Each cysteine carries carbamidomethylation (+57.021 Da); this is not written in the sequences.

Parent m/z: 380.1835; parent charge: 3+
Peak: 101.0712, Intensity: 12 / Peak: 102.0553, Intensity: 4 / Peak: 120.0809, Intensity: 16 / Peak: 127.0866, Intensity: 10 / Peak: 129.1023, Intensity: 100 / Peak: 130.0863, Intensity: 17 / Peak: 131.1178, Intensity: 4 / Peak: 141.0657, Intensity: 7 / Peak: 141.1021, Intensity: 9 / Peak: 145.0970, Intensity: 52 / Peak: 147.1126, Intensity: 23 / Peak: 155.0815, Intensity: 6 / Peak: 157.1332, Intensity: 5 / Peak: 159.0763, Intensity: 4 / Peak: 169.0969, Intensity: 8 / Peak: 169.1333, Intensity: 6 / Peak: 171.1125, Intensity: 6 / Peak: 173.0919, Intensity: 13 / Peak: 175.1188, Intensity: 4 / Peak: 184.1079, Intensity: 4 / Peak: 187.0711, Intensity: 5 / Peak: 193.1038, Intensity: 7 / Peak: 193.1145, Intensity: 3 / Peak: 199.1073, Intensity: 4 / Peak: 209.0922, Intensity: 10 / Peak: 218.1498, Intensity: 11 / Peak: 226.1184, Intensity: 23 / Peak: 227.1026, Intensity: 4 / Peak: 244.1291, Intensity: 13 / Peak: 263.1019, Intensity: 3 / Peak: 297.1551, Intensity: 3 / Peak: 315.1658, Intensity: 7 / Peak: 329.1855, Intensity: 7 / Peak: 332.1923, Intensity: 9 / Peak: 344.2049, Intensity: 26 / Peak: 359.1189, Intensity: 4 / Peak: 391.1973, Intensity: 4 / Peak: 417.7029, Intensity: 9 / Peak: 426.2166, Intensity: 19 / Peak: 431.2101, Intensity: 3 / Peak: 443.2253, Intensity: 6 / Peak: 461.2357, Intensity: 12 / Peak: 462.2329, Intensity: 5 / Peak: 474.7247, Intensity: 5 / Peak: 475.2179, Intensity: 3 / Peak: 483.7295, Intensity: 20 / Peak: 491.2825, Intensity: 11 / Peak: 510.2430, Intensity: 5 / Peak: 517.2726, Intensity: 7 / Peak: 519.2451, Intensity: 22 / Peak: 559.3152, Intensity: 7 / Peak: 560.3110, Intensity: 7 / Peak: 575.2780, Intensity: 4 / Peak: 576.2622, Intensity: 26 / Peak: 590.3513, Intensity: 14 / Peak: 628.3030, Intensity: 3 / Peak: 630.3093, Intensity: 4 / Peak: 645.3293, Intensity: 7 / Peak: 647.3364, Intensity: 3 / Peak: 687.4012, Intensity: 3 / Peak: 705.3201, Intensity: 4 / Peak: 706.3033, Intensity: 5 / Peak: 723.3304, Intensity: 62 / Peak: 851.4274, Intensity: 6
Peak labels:
m/z 147.1126: y1
m/z 218.1498: y2
m/z 332.1923: y3
m/z 461.2357: y4
m/z 576.2622: y5
m/z 723.3304: y6
m/z 851.4274: y7
m/z 426.2166: y7++
m/z 483.7295: y8++
m/z 519.2451: y9++
m/z 173.0919: b2
m/z 129.1023: y1-H2O
m/z 130.0863: y1-NH3
m/z 315.1658: y3-NH3
m/z 443.2253: y4-H2O
m/z 705.3201: y6-H2O
m/z 706.3033: y6-NH3
m/z 417.7029: y7-NH3++
m/z 474.7247: y8-H2O++
m/z 475.2179: y8-NH3++
m/z 510.2430: y9-H2O++
m/z 155.0815: b2-H2O
m/z 145.0970: a2
m/z 159.0763: internal AD-CO
m/z 187.0711: internal AD
m/z 244.1291: internal DK
m/z 263.1019: internal FD
m/z 359.1189: internal DEN
m/z 391.1973: internal DKF
m/z 462.2329: internal ADKF
m/z 102.0553: imm(E)
m/z 120.0809: imm(F)
Best match: TADKFDENAK [secure, 99%]
Mods: none
Molecular formula: C48H75N13O19
Calculated monoisotopic mass: 1137.5302 Da
Error: -1.4 ppm
Explained intensity: 68%
Cleavages seen: 9 of 9
Protein match: Phosphoglycerate kinase 1 (PGK1, P00558)
Residues: 288-297
Organism: Homo sapiens
Residues the ladder does not order: none

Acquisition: The sample originates from Homo sapiens. The sample: material: saliva; clinical group: healthy; fraction: 8. Fragmentation = HCD.